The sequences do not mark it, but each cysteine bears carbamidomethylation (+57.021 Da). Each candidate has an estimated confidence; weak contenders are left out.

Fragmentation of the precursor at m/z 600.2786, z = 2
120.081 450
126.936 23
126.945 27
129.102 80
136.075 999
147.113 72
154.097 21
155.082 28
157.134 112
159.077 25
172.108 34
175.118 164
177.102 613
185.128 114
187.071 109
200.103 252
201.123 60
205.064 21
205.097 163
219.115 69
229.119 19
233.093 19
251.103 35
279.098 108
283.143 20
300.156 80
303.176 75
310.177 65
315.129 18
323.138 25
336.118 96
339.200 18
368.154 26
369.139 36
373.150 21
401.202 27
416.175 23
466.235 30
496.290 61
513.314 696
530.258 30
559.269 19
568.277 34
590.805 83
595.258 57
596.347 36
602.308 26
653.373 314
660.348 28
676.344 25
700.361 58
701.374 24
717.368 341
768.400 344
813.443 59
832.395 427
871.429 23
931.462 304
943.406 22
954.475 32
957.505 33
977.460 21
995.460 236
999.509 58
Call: GFYDGM(ox)PIQR (prob. 99%)
Calculated mass: 1198.5441 Da
Intensity explained: 74%
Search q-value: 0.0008
Assigned peaks: 120.08 Imm-F, 136.08 Imm-Y, 175.12 y1, 177.10 a2, 205.06 int. GM(ox), 205.10 b2, 251.10 int. YD-CO, 279.10 int. YD, 303.18 y2, 336.12 int. YDG, 339.20 int. PIQ, 496.29 y4-NH3, 513.31 y4, 568.28 prec-CH4SO(2+), 596.35 y5-CH4SO, 653.37 y6-CH4SO, 660.35 y5, 717.37 y6, 768.40 y7-CH4SO, 832.40 y7, 931.46 y8-CH4SO, 995.46 y8
Likely interfering peptide: QAGELVAGYYK (2+, m/z 599.81): 147.11 y1, 200.10 b2, 310.18 y2, 530.26 y4, 700.36 y6, 813.44 y7, 999.51 y9

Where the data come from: The digest was prepared with trypsin. Ion dissociation was performed by HCD.